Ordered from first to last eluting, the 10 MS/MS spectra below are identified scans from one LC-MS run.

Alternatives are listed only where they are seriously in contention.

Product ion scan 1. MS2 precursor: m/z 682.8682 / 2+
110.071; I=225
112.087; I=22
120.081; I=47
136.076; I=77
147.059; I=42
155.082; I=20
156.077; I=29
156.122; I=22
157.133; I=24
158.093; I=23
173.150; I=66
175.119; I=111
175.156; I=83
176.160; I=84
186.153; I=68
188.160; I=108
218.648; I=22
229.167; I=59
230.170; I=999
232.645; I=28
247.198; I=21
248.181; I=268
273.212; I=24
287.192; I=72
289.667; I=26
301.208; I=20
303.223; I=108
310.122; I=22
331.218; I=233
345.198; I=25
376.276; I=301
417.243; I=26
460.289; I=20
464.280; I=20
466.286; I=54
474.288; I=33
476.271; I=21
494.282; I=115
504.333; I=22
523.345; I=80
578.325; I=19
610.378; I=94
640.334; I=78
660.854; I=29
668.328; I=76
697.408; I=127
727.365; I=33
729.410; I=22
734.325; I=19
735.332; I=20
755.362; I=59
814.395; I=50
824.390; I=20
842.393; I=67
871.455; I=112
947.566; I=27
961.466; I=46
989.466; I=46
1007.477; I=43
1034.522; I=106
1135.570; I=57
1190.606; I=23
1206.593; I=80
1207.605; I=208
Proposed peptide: [+229.1629]-TYC[+71.0371]SSFK[+229.1629] (confidence 90%)
Peak labels: 120.08 immonium F | 136.08 immonium Y | 230.17 tag ion | 303.22 a1 | 331.22 b1 | 376.28 y1 | 466.29 a2 | 476.27 b2-H2O | 494.28 b2 | 523.35 y2 | 610.38 y3 | 640.33 a3 | 668.33 b3 | 697.41 y4 | 727.37 a4 | 755.36 b4 | 814.40 a5 | 842.39 b5 | 871.46 y5 | 961.47 a6 | 989.47 b6 | 1034.52 y6

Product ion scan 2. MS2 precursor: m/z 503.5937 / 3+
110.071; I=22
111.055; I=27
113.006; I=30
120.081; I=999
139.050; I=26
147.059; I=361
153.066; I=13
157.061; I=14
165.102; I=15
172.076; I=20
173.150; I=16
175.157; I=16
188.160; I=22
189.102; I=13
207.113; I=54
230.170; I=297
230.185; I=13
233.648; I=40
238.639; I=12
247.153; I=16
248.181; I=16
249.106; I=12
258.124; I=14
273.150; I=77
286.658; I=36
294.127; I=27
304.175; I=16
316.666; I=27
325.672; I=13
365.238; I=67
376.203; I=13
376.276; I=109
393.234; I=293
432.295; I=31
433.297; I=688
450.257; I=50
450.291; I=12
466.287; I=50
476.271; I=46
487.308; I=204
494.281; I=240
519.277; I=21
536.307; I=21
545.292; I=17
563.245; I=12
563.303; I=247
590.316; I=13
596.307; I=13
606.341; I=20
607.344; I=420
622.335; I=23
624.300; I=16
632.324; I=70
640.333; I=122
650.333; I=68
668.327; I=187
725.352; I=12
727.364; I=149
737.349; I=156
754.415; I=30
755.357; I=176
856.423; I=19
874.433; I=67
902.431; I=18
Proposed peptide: [+229.1629]-YTC[+71.0371]SFC[+71.0371]GK[+229.1629] (confidence 90%)
Peak labels: 120.08 immonium F | 230.17 tag ion | 304.18 y3 2+ | 365.24 a1 | 376.28 y1 | 393.23 b1 | 433.30 y2 | 466.29 a2 | 476.27 b2-H2O | 494.28 b2 | 590.32 y3-NH3 | 607.34 y3 | 640.33 a3 | 668.33 b3 | 727.36 a4 | 737.35 b4-H2O | 754.42 y4 | 755.36 b4 | 874.43 a5 | 902.43 b5

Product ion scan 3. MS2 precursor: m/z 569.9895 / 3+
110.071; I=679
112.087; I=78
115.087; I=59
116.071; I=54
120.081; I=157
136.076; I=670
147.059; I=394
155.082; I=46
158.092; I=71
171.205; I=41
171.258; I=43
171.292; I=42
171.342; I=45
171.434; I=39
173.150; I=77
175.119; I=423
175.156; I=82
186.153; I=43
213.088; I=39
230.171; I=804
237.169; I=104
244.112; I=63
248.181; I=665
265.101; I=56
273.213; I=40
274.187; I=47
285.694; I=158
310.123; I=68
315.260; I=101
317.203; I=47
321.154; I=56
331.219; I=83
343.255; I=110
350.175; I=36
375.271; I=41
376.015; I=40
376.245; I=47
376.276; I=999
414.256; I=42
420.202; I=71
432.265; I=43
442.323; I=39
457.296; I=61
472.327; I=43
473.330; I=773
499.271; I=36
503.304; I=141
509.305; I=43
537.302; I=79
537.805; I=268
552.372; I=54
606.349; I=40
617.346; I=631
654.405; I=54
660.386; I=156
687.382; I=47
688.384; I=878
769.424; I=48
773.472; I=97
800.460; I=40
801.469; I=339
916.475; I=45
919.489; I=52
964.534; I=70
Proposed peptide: [+229.1629]-TTANAIYC[+71.0371]PPK[+229.1629] (confidence 90%)
Peak labels: 136.08 immonium Y | 230.17 tag ion | 237.17 y2 2+ | 285.69 y3 2+ | 331.22 b1 | 376.28 y1 | 414.26 b2-H2O | 432.27 b2 | 473.33 y2 | 503.30 b3 | 552.37 y3-H2O | 617.35 b4 | 660.39 a5 | 688.38 b5 | 773.47 a6 | 801.47 b6 | 964.53 b7

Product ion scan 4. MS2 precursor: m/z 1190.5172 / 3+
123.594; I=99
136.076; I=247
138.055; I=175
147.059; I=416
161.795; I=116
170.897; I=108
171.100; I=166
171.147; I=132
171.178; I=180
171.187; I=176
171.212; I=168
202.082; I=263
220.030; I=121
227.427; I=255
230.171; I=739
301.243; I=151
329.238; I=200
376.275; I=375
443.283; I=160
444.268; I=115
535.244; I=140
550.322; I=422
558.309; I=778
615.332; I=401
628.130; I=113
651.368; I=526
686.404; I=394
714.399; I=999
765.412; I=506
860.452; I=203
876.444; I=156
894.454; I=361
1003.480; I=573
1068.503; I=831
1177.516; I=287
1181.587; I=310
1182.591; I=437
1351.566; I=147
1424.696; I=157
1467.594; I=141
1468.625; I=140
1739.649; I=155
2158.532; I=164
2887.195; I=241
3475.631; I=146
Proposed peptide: [+229.1629]-VNDGVC[+71.0371]DC[+71.0371]C[+71.0371]DGTDEYNSGVIC[+71.0371]ENTC[+71.0371]K[+229.1629] (confidence 90%)
Peak labels: 136.08 immonium Y | 202.08 int. NS | 230.17 tag ion | 301.24 a1 | 329.24 b1 | 376.28 y1 | 443.28 b2 | 550.32 y2 | 558.31 b3 | 615.33 b4 | 651.37 y3 | 686.40 a5 | 714.40 b5 | 765.41 y4 | 876.44 y5-H2O | 894.45 y5 | 1003.48 b7 | 1068.50 y6 | 1177.52 b8 | 1181.59 y7 | 1182.59 y7 isotope | 1351.57 b9 | 1424.70 y10

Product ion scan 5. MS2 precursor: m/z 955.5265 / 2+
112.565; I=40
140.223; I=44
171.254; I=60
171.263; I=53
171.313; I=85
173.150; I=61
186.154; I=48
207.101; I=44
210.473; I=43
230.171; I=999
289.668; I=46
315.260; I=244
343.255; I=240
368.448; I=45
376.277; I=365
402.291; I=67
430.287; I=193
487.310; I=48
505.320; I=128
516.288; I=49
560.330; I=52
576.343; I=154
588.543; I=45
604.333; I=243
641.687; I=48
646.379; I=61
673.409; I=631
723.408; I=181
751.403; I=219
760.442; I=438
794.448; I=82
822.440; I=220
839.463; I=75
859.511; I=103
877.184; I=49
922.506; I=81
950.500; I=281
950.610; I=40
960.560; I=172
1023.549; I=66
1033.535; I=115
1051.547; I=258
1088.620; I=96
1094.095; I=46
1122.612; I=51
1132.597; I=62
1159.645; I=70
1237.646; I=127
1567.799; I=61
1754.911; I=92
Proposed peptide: [+229.1629]-LSC[+71.0371]FAQTVSPAEK[+229.1629] (confidence 90%)
Peak labels: 230.17 tag ion | 315.26 a1 | 343.26 b1 | 376.28 y1 | 402.29 a2 | 430.29 b2 | 487.31 y2-H2O | 505.32 y2 | 576.34 a3 | 604.33 b3 | 673.41 y4 | 723.41 a4 | 751.40 b4 | 760.44 y5 | 794.45 a5 | 822.44 b5 | 859.51 y6 | 922.51 a6 | 950.50 b6 | 960.56 y7 | 1023.55 a7 | 1033.54 b7-H2O | 1051.55 b7 | 1088.62 y8 | 1132.60 b8-H2O | 1159.65 y9 | 1237.65 b9 | 1567.80 y12

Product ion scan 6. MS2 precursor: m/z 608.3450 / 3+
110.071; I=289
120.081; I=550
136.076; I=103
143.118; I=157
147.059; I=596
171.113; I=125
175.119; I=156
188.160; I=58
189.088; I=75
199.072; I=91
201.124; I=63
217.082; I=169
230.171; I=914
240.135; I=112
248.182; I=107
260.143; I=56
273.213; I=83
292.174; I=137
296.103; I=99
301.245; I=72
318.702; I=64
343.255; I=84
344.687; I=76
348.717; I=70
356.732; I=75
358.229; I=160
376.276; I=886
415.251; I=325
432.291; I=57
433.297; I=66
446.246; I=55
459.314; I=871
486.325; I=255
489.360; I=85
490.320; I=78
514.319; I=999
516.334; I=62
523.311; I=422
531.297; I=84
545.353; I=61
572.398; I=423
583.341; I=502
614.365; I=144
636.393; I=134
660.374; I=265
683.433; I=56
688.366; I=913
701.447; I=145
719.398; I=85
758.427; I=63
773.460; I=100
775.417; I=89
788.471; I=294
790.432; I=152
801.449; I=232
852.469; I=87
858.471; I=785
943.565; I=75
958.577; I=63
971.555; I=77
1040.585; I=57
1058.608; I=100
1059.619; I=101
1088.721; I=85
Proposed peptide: [+229.1629]-QGVC[+71.0371]IGLSEIM[+15.9949]K[+229.1629] (confidence 90%)
Peak labels: 230.17 tag ion | 318.70 y3 2+ | 358.23 b1 | 376.28 y1 | 415.25 b2 | 459.31 y2-CH4SO | 486.33 a3 | 514.32 b3 | 523.31 y2 | 572.40 y3-CH4SO | 636.39 y3 | 660.37 a4 | 688.37 b4 | 788.47 y5-CH4SO | 801.45 b5 | 852.47 y5 | 858.47 b6 | 943.57 a7 | 958.58 y7-CH4SO | 971.56 b7 | 1040.59 b8-H2O

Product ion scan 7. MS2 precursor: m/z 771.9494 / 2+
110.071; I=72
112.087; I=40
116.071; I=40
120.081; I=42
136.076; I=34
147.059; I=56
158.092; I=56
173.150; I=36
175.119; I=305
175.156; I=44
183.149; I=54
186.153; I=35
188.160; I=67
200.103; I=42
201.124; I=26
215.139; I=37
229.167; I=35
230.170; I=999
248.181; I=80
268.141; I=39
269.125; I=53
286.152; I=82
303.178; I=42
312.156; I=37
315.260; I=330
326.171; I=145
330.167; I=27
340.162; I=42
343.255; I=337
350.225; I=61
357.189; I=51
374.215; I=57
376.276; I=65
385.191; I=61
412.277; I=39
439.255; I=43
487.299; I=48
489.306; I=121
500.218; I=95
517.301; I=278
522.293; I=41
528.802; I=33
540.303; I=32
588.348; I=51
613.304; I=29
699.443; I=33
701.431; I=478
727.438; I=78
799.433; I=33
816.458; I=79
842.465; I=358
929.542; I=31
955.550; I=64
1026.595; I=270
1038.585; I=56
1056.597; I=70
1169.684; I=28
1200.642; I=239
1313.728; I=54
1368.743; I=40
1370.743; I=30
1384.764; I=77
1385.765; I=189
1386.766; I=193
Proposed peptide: [+229.1629]-IC[+71.0371]PIDITLAQR (confidence 90%)
Peak labels: 112.09 immonium R-NH3 | 158.09 y1-NH3 | 175.12 y1 | 200.10 int. AQ | 215.14 int. IT | 230.17 tag ion | 286.15 y2-NH3 | 303.18 y2 | 312.16 int. DIT-H2O | 315.26 a1 | 326.17 int. PID | 330.17 int. DIT | 343.26 b1 | 357.19 y3-NH3 | 374.22 y3 | 385.19 int. C[+71.0371]PI | 439.26 int. PIDI | 487.30 y4 | 489.31 a2 | 500.22 int. C[+71.0371]PID | 517.30 b2 | 540.30 int. PIDIT | 588.35 y5 | 699.44 a4 | 701.43 y6 | 727.44 b4 | 799.43 y7-NH3 | 816.46 y7 | 842.47 b5 | 929.54 y8 | 955.55 b6 | 1026.60 y9 | 1038.59 b7-H2O | 1056.60 b7 | 1169.68 b8 | 1200.64 y10

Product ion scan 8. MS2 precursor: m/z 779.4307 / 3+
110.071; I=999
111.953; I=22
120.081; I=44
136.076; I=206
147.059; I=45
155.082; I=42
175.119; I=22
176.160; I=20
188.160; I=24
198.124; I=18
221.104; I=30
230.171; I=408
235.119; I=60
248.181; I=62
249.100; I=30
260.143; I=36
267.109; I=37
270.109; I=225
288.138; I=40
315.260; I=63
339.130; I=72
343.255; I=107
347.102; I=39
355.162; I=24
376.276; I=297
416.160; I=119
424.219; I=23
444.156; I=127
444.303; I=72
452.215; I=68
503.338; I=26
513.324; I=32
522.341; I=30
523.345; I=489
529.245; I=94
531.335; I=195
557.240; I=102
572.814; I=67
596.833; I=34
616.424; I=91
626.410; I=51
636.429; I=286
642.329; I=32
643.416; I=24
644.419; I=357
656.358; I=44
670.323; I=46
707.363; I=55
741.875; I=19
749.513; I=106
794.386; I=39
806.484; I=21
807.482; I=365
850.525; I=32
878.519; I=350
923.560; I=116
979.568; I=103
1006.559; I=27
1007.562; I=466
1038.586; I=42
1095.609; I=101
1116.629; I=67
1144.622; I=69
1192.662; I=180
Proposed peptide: [+229.1629]-LTSLYAEHPGDC[+71.0371]LIFK[+229.1629] (confidence 90%)
Peak labels: 110.07 immonium H | 120.08 immonium F | 136.08 immonium Y | 155.08 int. PG | 230.17 tag ion | 235.12 int. HP | 249.10 int. EH-H2O | 260.14 int. C[+71.0371]L-CO | 267.11 int. EH | 270.11 int. PGD | 288.14 int. C[+71.0371]L | 315.26 a1 | 343.26 b1 | 347.10 int. GDC[+71.0371] | 376.28 y1 | 444.16 int. PGDC[+71.0371] | 444.30 b2 | 503.34 a3 | 513.32 b3-H2O | 523.35 y2 | 531.34 b3 | 557.24 int. PGDC[+71.0371]L | 572.81 b8 2+ | 596.83 y8 2+ | 616.42 a4 | 626.41 b4-H2O | 636.43 y3 | 644.42 b4 | 656.36 y9-H2O 2+ | 670.32 int. PGDC[+71.0371]LI | 707.36 b11 2+ | 749.51 y4 | 794.39 b12 2+ | 807.48 b5 | 850.53 a6 | 878.52 b6 | 923.56 y5 | 979.57 a7 | 1007.56 b7 | 1038.59 y6 | 1095.61 y7 | 1116.63 a8 | 1144.62 b8 | 1192.66 y8

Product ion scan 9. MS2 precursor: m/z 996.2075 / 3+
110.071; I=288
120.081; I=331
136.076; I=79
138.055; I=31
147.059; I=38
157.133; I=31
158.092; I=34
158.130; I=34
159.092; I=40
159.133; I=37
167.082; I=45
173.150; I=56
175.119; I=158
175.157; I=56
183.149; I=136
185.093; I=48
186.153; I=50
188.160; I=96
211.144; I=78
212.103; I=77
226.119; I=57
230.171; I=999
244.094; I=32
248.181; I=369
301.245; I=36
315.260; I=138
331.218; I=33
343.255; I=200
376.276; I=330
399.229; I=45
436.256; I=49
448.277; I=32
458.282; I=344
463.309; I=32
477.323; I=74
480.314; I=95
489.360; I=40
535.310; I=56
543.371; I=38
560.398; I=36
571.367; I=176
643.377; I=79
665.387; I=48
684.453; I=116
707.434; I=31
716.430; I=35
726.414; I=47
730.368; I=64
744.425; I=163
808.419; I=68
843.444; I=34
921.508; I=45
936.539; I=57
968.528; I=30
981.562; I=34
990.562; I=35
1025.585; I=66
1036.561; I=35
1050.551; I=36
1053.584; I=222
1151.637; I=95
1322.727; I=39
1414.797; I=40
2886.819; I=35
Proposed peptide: [TMT6plex]-LHYTPPLQSPIIDNDPLLGQSPWR (confidence 90%)
Peak labels: 110.07 immonium H | 136.08 immonium Y | 158.09 y1-NH3 | 159.09 immonium W | 175.12 y1 | 230.17 tag ion | 315.26 a1 | 343.26 b1 | 436.26 int. PPLQ | 480.31 b2 | 643.38 b3 | 716.43 a4 | 726.41 b4-H2O | 730.37 y6 | 744.43 b4 | 843.44 y7 | 1036.56 y9-NH3 | 1053.58 y9

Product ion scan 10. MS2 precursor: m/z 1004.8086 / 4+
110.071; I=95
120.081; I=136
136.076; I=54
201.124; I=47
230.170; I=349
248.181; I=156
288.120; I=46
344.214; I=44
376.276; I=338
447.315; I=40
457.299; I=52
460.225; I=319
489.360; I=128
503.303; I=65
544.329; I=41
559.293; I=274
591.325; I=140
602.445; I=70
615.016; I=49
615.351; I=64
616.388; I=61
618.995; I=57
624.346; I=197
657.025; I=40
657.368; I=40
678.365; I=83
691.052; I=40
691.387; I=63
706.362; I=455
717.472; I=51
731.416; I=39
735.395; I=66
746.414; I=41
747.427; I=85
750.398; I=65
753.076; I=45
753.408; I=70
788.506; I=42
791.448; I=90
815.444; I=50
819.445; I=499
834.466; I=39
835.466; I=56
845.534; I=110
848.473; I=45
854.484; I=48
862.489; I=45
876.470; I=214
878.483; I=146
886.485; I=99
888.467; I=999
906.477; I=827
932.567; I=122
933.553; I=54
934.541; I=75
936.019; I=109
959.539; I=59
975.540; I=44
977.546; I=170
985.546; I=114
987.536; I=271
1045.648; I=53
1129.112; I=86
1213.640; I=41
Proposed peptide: [TMT6plex]-AK[TMT6plex]FPEHTIM[Oxidation]AGNVVTGEMVEELILSGADIIK[TMT6plex] (confidence 85%) / something unlisted (confidence 15%)
Peak labels: 110.07 immonium H | 120.08 immonium F | 230.17 tag ion | 288.12 int. TGE | 376.28 y1 | 489.36 y2 | 591.33 b12 3+ | 602.45 y3 | 624.35 b13 3+ | 657.37 b14 3+ | 691.05 b15 3+ | 691.39 b15 3+ isotope | 717.47 y4 | 753.08 b17 3+ | 753.41 b17 3+ isotope | 788.51 y5 | 845.53 y6 | 886.49 b12 2+ | 932.57 y7 | 936.02 b13 2+ | 985.55 b14 2+ | 1045.65 y8 | 1129.11 b17 2+

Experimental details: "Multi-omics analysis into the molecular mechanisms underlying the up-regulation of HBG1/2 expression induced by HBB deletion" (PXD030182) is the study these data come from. Source species: Homo sapiens. FASP trypsin digestion, 6-plex TMT labelling, HPLC peptide fractionation, TiO2 phosphopeptide enrichment; nano-LC (EASY-nLC 1000) C18 gradient with formic acid/acetonitrile, Orbitrap Exploris 480, DDA top-15 HCD. The sample: strain: HUDEP2; material: cells; mixed conditions: wild type and HBB knockout. Digested with trypsin. Tandem mass spectra were obtained by HCD.